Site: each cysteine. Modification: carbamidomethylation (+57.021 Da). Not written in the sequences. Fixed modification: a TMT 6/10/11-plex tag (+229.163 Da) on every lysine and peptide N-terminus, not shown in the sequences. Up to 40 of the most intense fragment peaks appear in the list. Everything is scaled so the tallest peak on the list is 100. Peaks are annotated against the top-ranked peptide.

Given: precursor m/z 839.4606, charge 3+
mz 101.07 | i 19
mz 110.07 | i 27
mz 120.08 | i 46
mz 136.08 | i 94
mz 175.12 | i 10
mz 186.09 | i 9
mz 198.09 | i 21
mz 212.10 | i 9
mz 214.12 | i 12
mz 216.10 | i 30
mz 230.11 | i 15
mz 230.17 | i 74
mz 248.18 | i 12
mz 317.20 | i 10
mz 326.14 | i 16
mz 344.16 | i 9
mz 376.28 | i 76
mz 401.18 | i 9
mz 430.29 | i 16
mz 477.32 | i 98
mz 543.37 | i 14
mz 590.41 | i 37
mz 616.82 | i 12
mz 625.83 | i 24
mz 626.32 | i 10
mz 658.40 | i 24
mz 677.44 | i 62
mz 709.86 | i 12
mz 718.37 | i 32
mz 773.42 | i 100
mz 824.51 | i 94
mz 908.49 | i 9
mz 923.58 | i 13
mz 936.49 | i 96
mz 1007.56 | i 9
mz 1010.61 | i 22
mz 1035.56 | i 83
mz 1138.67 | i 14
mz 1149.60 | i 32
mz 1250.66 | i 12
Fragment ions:
m/z 376.28: y1
m/z 477.32: y2
m/z 590.41: y3
m/z 677.44: y4
m/z 824.51: y5
m/z 923.58: y6
m/z 1010.61: y7
m/z 1138.67: y9
m/z 317.20: b1
m/z 430.29: b2
m/z 543.37: b3
m/z 658.40: b4
m/z 773.42: b5
m/z 936.49: b6
m/z 1035.56: b7
m/z 1149.60: b8
m/z 1250.66: b9
m/z 908.49: a6
m/z 1007.56: a7
m/z 186.09: internal QG
m/z 198.09: internal NT-H2O
m/z 212.10: internal TQ-H2O
m/z 214.12: internal VN
m/z 216.10: internal NT
m/z 230.11: internal TQ
m/z 326.14: internal NTQ-H2O
m/z 344.16: internal NTQ
m/z 401.18: internal NTQG
m/z 101.07: Q immonium
m/z 120.08: F immonium
m/z 136.08: Y immonium
m/z 230.17: tag ion
Putative IDs:
1) SLLDDYVNTQGASVFSLTK (confidence 99%)
Mods: only the fixed ones
Molecular formula: C107[13C]8H184N24[15N]2O36
Calculated mass: 2515.3576 Da
Bond coverage: 17 of 18

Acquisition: The sample originates from Canis lupus familiaris. Conditions of this sample: material: cerebrospinal fluid; multiplexed groups: intervertebral disc herniation and healthy control, with pooled internal standard. The digest was prepared with trypsin. Instrument for these spectra: Q Exactive Plus.